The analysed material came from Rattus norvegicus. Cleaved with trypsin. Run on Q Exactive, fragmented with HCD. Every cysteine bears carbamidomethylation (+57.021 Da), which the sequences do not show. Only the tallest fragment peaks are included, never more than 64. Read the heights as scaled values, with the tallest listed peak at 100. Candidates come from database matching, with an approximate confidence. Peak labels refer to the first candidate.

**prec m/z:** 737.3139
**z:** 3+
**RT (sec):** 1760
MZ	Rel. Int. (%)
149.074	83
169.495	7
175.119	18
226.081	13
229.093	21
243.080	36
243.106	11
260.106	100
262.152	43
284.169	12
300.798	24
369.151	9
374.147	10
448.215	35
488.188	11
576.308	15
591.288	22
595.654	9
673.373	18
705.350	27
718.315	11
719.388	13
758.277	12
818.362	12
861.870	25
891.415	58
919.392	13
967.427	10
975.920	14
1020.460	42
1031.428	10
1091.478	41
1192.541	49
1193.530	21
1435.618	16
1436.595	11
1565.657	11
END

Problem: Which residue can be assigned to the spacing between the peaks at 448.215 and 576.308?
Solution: Difference 128.093, in line with lysine (K) (residue mass 128.095).

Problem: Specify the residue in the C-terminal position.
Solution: The residue is arginine (R).

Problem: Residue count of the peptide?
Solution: It has 20 residues.

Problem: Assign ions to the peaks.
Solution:
  260.106 b(2)
  891.415 y(8)
  1192.541 y(11)
  262.152 y(2)
  1020.460 y(9)
  1091.478 y(10)
  243.080 b(2)-NH3
  448.215 y(4)
  705.350 y(6)
  861.870 y(16)^2+
  229.093 int(NN)
  175.119 y(1)
  1435.618 y(13)
  576.308 y(5)
  975.920 y(18)^2+
  818.362 y(15)^2+
  758.277 b(7)-NH3
  243.106 int(QN)
  718.315 y(13)^2+
  488.188 b(4)
  374.147 b(3)
  1031.428 y(19)-NH3^2+

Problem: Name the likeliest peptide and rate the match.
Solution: MQNNSAENETAEGEEKGESR
Confidence: near certain
Runners-up: n/a

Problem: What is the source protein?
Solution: Non-muscle caldesmon (Cald1, Q62736), residues 131 to 150.

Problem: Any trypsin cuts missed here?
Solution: Cleavage did not occur after K16; the total is 1.